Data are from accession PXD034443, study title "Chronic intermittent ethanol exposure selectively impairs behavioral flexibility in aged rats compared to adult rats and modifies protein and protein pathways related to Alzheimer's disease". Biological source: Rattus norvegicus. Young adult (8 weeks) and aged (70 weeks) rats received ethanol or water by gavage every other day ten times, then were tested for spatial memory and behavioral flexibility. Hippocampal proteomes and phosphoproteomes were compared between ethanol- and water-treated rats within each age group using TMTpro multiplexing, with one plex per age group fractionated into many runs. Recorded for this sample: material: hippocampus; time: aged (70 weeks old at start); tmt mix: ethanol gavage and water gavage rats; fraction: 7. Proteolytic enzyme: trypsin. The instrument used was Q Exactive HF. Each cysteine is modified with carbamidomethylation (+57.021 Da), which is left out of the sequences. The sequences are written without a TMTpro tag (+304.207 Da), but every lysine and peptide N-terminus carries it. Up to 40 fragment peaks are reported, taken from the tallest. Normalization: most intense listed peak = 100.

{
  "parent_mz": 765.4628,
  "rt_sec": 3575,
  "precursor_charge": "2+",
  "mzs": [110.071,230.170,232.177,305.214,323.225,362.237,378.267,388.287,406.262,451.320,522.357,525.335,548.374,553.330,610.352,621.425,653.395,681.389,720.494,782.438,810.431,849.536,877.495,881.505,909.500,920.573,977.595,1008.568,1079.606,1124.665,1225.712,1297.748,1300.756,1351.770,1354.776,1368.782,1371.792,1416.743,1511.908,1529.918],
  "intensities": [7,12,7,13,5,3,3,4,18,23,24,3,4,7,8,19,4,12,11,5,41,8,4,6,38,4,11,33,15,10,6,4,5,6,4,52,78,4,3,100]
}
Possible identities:
1. TFGAEVVAK (confidence 0.99)
Modifications: only the fixed ones; Elemental formula: C58[13C]14H118N12[15N]4O19; Monoisotopic mass: 1528.9110 Da; Error: +0.0 ppm; Backbone bonds with an ion: 8 of 8; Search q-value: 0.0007; Residues the ladder does not order: none
Fragment matches: 305.214 intact tag, 378.267 a1, 406.262 b1, 451.320 y1, 522.357 y2, 525.335 a2, 553.330 b2, 610.352 b3, 621.425 y3, 653.395 a4, 681.389 b4, 720.494 y4, 782.438 a5, 810.431 b5, 849.536 y5, 881.505 a6, 909.500 b6, 920.573 y6, 977.595 y7, 1008.568 b7, 1079.606 b8, 1124.665 y8, 1529.918 parent